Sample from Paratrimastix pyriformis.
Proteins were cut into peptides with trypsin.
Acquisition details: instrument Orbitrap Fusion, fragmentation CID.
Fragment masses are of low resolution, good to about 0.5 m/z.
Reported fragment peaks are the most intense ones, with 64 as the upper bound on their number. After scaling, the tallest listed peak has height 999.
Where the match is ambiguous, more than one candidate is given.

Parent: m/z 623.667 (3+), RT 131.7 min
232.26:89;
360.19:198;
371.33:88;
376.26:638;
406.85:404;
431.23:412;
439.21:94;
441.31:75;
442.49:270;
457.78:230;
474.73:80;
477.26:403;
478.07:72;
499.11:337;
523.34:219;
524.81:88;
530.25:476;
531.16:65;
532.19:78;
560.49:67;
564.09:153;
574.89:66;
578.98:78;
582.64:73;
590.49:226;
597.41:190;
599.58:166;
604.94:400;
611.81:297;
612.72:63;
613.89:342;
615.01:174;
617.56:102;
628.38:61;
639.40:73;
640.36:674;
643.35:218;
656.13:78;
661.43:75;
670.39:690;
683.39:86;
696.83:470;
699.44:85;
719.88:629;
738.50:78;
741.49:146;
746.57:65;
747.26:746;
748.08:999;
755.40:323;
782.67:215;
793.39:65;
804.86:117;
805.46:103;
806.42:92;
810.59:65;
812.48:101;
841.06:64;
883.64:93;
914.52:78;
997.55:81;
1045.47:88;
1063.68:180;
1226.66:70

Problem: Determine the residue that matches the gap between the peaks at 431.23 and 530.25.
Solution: The two peaks differ by 99.02; this matches valine (V), residue mass 99.07.

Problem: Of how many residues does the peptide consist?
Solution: Residue count: 14.

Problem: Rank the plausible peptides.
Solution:
1. [+229.1629]-LWQGYADYLVAQGR - 0.99

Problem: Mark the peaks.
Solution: [(232.26, "y_2"), (360.19, "y_3"), (431.23, "y_4"), (439.21, "b_5++"), (474.73, "b_6++"), (523.34, "b_7-H2O++"), (530.25, "y_5"), (531.16, "y_5 13C"), (532.19, "b_7++"), (604.94, "b_8-H2O++"), (613.89, "b_8++"), (639.40, "b_3-H2O"), (640.36, "b_3-NH3"), (643.35, "y_6"), (661.43, "b_9-H2O++"), (670.39, "b_9++"), (719.88, "b_10++"), (746.57, "b_11-H2O++"), (755.40, "b_11++"), (810.59, "b_12-H2O++"), (1063.68, "b_7"), (1226.66, "b_8")]

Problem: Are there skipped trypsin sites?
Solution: None.

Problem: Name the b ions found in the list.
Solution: b5, b6, b7, b8, b9, b10 and b11.

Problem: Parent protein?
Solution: Pre-mRNA-processing factor 39 (PAPYR_996, A0ABQ8UTB1), residues 221 to 234.